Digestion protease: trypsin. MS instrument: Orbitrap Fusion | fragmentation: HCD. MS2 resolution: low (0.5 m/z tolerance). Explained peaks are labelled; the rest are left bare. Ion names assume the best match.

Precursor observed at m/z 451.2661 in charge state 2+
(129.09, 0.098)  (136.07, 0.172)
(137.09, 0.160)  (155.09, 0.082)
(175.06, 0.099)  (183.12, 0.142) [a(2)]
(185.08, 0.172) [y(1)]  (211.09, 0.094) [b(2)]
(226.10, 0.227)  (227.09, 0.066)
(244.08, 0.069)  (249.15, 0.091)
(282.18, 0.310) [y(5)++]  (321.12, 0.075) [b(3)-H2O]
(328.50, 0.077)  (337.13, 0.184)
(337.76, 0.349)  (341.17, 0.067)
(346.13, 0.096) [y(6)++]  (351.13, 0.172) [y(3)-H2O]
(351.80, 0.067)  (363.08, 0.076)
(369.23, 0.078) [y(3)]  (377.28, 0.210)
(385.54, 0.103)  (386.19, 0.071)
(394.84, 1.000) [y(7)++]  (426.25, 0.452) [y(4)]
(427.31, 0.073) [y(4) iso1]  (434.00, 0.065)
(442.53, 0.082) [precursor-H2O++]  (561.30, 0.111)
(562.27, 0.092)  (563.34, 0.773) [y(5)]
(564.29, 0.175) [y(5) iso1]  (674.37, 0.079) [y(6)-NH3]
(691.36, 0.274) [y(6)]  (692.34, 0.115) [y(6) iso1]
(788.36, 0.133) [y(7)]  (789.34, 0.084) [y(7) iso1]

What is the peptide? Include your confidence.
LPQHGLAR[+10.0083], probability 99%